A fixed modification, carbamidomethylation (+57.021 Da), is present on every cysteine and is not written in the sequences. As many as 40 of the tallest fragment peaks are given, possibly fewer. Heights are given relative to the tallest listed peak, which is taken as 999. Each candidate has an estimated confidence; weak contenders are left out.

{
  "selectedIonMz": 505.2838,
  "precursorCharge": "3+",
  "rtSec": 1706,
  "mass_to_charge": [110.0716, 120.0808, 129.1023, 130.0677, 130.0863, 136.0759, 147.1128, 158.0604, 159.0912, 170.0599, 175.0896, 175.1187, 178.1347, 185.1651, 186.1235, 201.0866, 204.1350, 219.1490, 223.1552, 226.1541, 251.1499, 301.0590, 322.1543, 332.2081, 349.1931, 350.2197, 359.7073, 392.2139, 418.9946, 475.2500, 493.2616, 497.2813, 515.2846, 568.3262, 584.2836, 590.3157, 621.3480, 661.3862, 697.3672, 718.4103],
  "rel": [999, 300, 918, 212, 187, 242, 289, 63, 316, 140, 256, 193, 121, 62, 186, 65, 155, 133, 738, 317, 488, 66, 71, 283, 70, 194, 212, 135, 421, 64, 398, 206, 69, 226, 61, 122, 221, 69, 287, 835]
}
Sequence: HIVFAEVPKTSTGK (99%)
Mods: none | Molecular formula: C69H112N18O20 | Monoisotopic mass: 1512.8300 Da | Precursor mass error: -0.3 ppm | Backbone bonds with an ion: 11 of 13 | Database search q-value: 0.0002 | Measured neutral mass: 1512.830 Da | Order not shown by the fragments: H1-I2, S11-T12
Annotation:
| m/z | ion |
|---|---|
| 110.07 | imm(H) |
| 120.08 | imm(F) |
| 129.10 | y1-H2O |
| 130.09 | y1-NH3 |
| 147.11 | y1 |
| 186.12 | y2-H2O |
| 201.09 | internal AE |
| 204.14 | y2 |
| 223.16 | a2 |
| 226.15 | internal PK |
| 251.15 | b2 |
| 332.21 | b3-H2O |
| 349.19 | b6++ |
| 350.22 | b3 |
| 359.71 | y7++ |
| 392.21 | y4 |
| 475.25 | y5-H2O |
| 493.26 | y5 |
| 497.28 | b4 |
| 515.28 | internal PKTST |
| 568.33 | b5 |
| 621.35 | y6 |
| 697.37 | b6 |
| 718.41 | y7 |

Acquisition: Biological source: Hyphomicrobium sp. MC8b. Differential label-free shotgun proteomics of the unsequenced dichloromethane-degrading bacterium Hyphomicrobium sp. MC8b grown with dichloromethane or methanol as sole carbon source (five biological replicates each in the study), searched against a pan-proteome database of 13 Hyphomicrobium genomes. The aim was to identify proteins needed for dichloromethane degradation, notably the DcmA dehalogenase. Sample details: strain: MC8b; material: cells; medium: mineral minimal medium; time: exponential phase; genome: PRJEB40967. Proteins were cut into peptides with trypsin. The instrument was Q Exactive HF.